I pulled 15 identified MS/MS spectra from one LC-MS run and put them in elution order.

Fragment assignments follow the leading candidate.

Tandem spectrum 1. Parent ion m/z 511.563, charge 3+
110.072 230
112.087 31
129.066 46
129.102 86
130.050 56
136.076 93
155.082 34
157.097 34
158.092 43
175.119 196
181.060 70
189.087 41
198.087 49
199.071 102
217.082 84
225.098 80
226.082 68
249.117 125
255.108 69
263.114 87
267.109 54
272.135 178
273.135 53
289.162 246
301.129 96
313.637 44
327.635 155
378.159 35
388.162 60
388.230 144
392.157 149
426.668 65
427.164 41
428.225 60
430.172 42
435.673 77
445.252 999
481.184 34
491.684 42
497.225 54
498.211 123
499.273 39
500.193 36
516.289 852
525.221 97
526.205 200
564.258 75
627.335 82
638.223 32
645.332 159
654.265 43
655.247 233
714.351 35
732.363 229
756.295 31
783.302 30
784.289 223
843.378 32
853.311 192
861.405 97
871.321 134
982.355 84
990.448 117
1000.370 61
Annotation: [(110.072, "immonium H"), (112.087, "immonium R-17"), (129.066, "internal AG"), (129.102, "internal GV-28"), (136.076, "immonium Y"), (157.097, "internal GV"), (158.092, "y1-17"), (175.119, "y1"), (189.087, "internal ES-28"), (199.071, "internal ES-18"), (217.082, "internal ES"), (225.098, "b2-18"), (226.082, "b2-17"), (263.114, "b4-18^2+"), (267.109, "internal HE"), (272.135, "y2-17"), (273.135, "internal YH-28"), (289.162, "y2"), (301.129, "internal YH"), (327.635, "b5-18^2+"), (388.162, "b3-18"), (388.230, "y3"), (392.157, "b6-18^2+"), (428.225, "y4-17"), (430.172, "internal YHE"), (435.673, "b7-18^2+"), (445.252, "y4"), (500.193, "b8-18^2+"), (516.289, "y5"), (525.221, "b4-18"), (526.205, "b4-17"), (564.258, "y10^2+"), (645.332, "y6"), (654.265, "b5-18"), (655.247, "b5-17"), (714.351, "y7-18"), (732.363, "y7"), (783.302, "b6-18"), (784.289, "b6-17"), (861.405, "y8"), (871.321, "b7-17"), (990.448, "y9"), (1000.370, "b8-17")]
Proposed sequence: QNYHEESEAGVNR - 99%
PTMs: none

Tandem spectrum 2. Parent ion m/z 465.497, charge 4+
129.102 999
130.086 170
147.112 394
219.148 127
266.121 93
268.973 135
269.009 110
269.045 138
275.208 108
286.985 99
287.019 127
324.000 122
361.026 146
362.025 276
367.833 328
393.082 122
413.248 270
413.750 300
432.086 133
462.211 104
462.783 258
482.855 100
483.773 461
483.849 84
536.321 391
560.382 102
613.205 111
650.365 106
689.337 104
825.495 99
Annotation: [(129.102, "y1-18"), (130.086, "y1-17"), (147.112, "y1"), (275.208, "y2"), (413.248, "y7^2+"), (462.783, "y8^2+"), (536.321, "y9^2+"), (560.382, "y5"), (825.495, "y7")]
Proposed sequence: NDSKEDVFVHQTAIKK - 90%
PTMs: none

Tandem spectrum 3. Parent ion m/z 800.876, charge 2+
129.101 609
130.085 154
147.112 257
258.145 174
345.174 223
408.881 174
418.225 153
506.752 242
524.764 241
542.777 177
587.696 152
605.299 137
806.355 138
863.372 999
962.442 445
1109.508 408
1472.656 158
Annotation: [(129.101, "y1-18"), (130.085, "y1-17"), (147.112, "y1"), (258.145, "y2-18"), (345.174, "b3"), (418.225, "y4"), (806.355, "y8"), (863.372, "y9"), (962.442, "y10"), (1109.508, "y11"), (1472.656, "y14")]
Proposed sequence: KTDFFVGGESDAAEK - 99%
PTMs: none

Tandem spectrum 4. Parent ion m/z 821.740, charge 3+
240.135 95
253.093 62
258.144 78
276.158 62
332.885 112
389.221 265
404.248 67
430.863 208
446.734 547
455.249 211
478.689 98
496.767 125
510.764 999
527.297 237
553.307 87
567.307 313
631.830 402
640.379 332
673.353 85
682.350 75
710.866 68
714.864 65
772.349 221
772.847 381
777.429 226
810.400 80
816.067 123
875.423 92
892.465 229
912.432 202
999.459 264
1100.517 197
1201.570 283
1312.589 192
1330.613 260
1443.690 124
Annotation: [(253.093, "internal HD"), (258.144, "y2-18"), (276.158, "y2"), (389.221, "b6^2+"), (404.248, "y3"), (446.734, "b7^2+"), (510.764, "b8^2+"), (527.297, "b4"), (567.307, "b9^2+"), (631.830, "b10^2+"), (640.379, "b5"), (673.353, "b11-18^2+"), (682.350, "b11^2+"), (777.429, "b6"), (816.067, "p-17^3+"), (875.423, "b7-17"), (892.465, "b7"), (912.432, "y7"), (999.459, "y8"), (1100.517, "y9"), (1201.570, "y10"), (1312.589, "y11-18"), (1330.613, "y11"), (1443.690, "y12")]
Proposed sequence: RIQEIHDQLETTSSEYEKEK - 99%
PTMs: none

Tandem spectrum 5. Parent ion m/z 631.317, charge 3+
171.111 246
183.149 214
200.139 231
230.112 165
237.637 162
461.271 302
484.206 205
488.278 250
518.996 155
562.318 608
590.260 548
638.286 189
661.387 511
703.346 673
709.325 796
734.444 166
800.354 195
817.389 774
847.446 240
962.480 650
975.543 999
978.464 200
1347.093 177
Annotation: [(171.111, "internal GI"), (461.271, "y4"), (562.318, "y5"), (590.260, "b6"), (661.387, "y6"), (703.346, "b7"), (800.354, "b8-17"), (817.389, "b8"), (847.446, "y8"), (962.480, "y9")]
Proposed sequence: KMDASGINIDGEVTSNLK - 90%
PTMs: none
Probably co-isolated: GHVTQDAPIPGSPLYTIK (3+), giving b6 638.286, b7 709.325, y6 734.444, y9 975.543

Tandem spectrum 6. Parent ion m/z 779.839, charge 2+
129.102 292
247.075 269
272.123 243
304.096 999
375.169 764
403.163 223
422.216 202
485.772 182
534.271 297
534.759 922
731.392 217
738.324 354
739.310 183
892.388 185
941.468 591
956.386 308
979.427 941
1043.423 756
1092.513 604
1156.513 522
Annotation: [(247.075, "b2"), (272.123, "internal DGV"), (304.096, "b3"), (375.169, "a4"), (403.163, "b4"), (738.324, "y6"), (956.386, "y8"), (979.427, "y9-64"), (1043.423, "y9"), (1092.513, "y10-64"), (1156.513, "y10")]
Proposed sequence: MDGVLSSMSSM(ox)NQR - 85%
PTMs: oxidation on M11

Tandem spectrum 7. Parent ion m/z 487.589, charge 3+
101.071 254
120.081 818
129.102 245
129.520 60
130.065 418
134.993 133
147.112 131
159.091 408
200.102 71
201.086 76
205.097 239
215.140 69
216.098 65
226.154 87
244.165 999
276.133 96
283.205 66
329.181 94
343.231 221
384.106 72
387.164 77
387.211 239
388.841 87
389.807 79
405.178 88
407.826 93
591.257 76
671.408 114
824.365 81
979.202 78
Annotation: [(101.071, "immonium Q"), (120.081, "immonium F"), (129.102, "y1-18"), (147.112, "y1"), (159.091, "immonium W"), (200.102, "internal AQ"), (201.086, "internal AE"), (205.097, "b2"), (215.140, "internal TI"), (216.098, "internal NT"), (226.154, "y2-18"), (244.165, "y2"), (276.133, "b3"), (329.181, "internal NTI"), (343.231, "y3"), (387.164, "b4-18"), (405.178, "b4"), (591.257, "b5"), (671.408, "y6")]
Proposed sequence: FGAEWAQNTIVPK - 99%
PTMs: none

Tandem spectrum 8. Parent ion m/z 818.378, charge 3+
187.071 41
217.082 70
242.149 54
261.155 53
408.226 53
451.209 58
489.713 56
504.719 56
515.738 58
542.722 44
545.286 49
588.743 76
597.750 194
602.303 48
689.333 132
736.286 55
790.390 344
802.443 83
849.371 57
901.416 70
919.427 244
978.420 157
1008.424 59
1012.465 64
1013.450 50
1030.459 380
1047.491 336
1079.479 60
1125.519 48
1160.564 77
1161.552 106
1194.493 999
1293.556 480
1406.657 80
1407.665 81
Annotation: [(187.071, "b2"), (217.082, "internal TD"), (242.149, "internal IQ"), (261.155, "y2"), (408.226, "y3"), (451.209, "y8-18^2+"), (489.713, "b8^2+"), (515.738, "y9-17^2+"), (545.286, "y4"), (588.743, "b10-18^2+"), (597.750, "b10^2+"), (602.303, "y5"), (689.333, "y6"), (736.286, "b6"), (790.390, "y7"), (849.371, "b7"), (901.416, "y8-18"), (919.427, "y8"), (978.420, "b8"), (1030.459, "y9-17"), (1047.491, "y9"), (1079.479, "b9"), (1125.519, "y19-17^2+"), (1160.564, "y10"), (1194.493, "b10"), (1293.556, "b11"), (1406.657, "b12"), (1407.665, "b12 M+1")]
Proposed sequence: DAYDRDLETDVIQETSGHFNK - 99%
PTMs: none

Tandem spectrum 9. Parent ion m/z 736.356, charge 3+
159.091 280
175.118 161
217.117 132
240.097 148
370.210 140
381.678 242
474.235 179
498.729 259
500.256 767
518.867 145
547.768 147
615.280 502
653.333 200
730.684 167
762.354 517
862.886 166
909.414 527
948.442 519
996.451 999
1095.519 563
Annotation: [(175.118, "y1"), (240.097, "b2-17"), (370.210, "b3"), (381.678, "y6^2+"), (474.235, "b8-18^2+"), (498.729, "y8^2+"), (500.256, "y4"), (547.768, "b9-18^2+"), (615.280, "y5"), (730.684, "p-17^3+"), (762.354, "y6"), (862.886, "y14^2+"), (909.414, "y7"), (948.442, "b8-17"), (996.451, "y8"), (1095.519, "y9")]
Proposed sequence: QQILHSEEFVSFFDHSTR - 99%
PTMs: none

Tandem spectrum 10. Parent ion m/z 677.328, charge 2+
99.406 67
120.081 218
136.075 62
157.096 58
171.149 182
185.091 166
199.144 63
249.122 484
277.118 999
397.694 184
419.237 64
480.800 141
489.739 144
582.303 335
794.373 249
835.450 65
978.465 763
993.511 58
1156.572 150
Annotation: [(120.081, "immonium F"), (136.075, "immonium Y"), (157.096, "internal PS-28"), (185.091, "internal PS"), (249.122, "a2"), (277.118, "b2"), (397.694, "y6^2+"), (419.237, "y3"), (489.739, "y8^2+"), (582.303, "y4"), (794.373, "y6"), (978.465, "y8")]
Proposed sequence: FEVPSPDYPFR - 99%
PTMs: none

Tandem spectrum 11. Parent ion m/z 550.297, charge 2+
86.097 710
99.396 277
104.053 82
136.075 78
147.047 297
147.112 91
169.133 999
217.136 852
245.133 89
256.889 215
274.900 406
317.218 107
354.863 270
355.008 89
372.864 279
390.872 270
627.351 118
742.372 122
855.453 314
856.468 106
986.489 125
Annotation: [(86.097, "immonium L/I"), (104.053, "immonium M"), (136.075, "immonium Y"), (147.112, "y1"), (217.136, "a2"), (245.133, "b2"), (317.218, "y3"), (627.351, "y5"), (742.372, "y6"), (855.453, "y7"), (986.489, "y8")]
Proposed sequence: LMLDFYGIK - 99%
PTMs: none

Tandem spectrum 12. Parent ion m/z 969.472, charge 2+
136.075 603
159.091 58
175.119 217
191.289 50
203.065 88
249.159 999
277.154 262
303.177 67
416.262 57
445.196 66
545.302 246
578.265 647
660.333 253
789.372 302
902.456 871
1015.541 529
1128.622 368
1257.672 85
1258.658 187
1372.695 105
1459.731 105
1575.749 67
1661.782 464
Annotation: [(136.075, "immonium Y"), (175.119, "y1"), (203.065, "internal SD"), (249.159, "a2"), (277.154, "b2"), (303.177, "y2"), (416.262, "y3"), (445.196, "internal SDEL"), (545.302, "y4"), (660.333, "y5"), (789.372, "y6"), (902.456, "y7"), (1015.541, "y8"), (1128.622, "y9"), (1257.672, "y10"), (1372.695, "y11"), (1459.731, "y12"), (1661.782, "y14")]
Proposed sequence: YISDSDELILEDELQR - 99%
PTMs: none

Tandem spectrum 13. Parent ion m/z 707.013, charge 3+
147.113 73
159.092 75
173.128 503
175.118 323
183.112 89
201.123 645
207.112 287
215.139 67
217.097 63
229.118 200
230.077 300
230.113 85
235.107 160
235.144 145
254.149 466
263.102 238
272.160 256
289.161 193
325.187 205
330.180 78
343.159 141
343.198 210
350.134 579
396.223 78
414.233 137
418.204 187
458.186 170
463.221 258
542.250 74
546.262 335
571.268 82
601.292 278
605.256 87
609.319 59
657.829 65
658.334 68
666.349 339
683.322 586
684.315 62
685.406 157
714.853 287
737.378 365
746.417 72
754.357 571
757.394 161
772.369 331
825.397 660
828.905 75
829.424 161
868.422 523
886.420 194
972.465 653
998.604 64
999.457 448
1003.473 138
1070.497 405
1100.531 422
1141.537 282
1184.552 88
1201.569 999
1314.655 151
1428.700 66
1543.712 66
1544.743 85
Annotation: [(173.128, "a2"), (175.118, "y1"), (183.112, "b2-18"), (201.123, "b2"), (207.112, "internal SF-28"), (215.139, "internal IT"), (217.097, "internal SF-18"), (229.118, "internal DI"), (230.077, "internal DN"), (230.113, "internal TQ"), (235.107, "internal SF"), (263.102, "internal FD"), (289.161, "y2"), (325.187, "internal ITQ-18"), (330.180, "b3-18"), (343.159, "internal IDN"), (343.198, "internal ITQ"), (350.134, "internal SFD"), (418.204, "y3"), (458.186, "internal DIDN"), (463.221, "b4"), (542.250, "y9-17^2+"), (546.262, "y4"), (601.292, "y10^2+"), (657.829, "y11^2+"), (658.334, "y11^2+ M+1"), (683.322, "y5"), (714.853, "y12^2+"), (754.357, "y6"), (772.369, "y13^2+"), (825.397, "y7"), (828.905, "y14^2+"), (886.420, "y15^2+"), (972.465, "y8"), (1003.473, "y17^2+"), (1100.531, "y9"), (1184.552, "y10-17"), (1201.569, "y10"), (1314.655, "y11"), (1428.700, "y12"), (1543.712, "y13")]
Proposed sequence: ISFDIDNITQFAAHQENR - 99%
PTMs: none

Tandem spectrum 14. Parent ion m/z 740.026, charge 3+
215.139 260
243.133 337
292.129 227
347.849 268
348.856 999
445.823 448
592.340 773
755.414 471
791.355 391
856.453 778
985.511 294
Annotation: [(215.139, "internal LE-28"), (243.133, "internal LE"), (292.129, "b2"), (592.340, "y5"), (755.414, "y6"), (791.355, "b6"), (856.453, "y7"), (985.511, "y8")]
Proposed sequence: YQEQLEAEIEETYANFLK - 90%
PTMs: none

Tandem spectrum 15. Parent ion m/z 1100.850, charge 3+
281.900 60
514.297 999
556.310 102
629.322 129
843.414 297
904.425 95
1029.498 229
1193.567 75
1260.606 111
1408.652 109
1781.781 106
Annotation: [(514.297, "y4"), (556.310, "internal PPTFI"), (629.322, "y5"), (843.414, "y7"), (904.425, "b8"), (1029.498, "y8"), (1260.606, "b11"), (1408.652, "y11")]
Proposed sequence: QGFEPPTFIGWFLGWETDYWDVDPLER - 90%
PTMs: none

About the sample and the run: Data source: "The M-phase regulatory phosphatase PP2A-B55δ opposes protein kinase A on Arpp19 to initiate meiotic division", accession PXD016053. The sample was prepared from Xenopus laevis. Cleavage enzyme: trypsin. Instrument | Q Exactive Plus.